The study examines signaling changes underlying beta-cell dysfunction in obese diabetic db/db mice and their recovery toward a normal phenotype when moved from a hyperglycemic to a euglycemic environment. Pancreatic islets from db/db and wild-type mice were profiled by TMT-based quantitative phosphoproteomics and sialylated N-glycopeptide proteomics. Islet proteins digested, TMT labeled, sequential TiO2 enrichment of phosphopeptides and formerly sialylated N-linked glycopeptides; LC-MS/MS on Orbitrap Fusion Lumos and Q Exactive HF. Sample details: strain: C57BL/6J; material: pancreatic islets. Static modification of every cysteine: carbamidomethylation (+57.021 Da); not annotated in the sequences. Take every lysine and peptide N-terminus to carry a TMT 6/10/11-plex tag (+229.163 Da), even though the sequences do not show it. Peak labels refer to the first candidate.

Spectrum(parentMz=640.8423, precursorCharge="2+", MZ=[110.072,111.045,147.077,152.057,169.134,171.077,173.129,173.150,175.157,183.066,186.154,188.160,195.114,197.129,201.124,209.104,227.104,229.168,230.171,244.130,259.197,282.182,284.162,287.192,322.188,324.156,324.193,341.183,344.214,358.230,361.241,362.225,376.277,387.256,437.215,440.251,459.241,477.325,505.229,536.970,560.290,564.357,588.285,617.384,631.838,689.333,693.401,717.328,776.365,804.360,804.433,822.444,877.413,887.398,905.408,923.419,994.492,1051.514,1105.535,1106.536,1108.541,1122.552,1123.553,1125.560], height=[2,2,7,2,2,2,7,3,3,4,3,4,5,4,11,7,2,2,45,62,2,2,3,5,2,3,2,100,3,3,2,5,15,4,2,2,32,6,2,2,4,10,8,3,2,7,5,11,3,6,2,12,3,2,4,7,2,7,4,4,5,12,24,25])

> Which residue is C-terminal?
The residue is lysine (K).

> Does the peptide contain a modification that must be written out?
Yes. On the peptide: deamidation on N3.

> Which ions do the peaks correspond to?
230.17 (intact tag), 259.20 (a_1), 287.19 (b_1), 344.21 (b_2), 376.28 (y_1), 459.24 (b_3), 477.33 (y_2), 560.29 (a_4), 564.36 (y_3), 588.29 (b_4), 631.84 (precursor-H2O²⁺), 689.33 (a_5), 693.40 (y_4), 717.33 (b_5), 776.37 (a_6), 804.36 (b_6), 804.43 (y_5-H2O), 822.44 (y_5), 877.41 (a_7), 887.40 (b_7-H2O), 905.41 (b_7), 994.49 (y_7)

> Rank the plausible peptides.
GGN[Deamidated]EESTK
Confidence: confident, 99%

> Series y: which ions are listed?
y1, y2, y3, y4, y5 and y7.

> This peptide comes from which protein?
Superoxide dismutase [Cu-Zn] (Sod1, P08228), residues 130 to 137.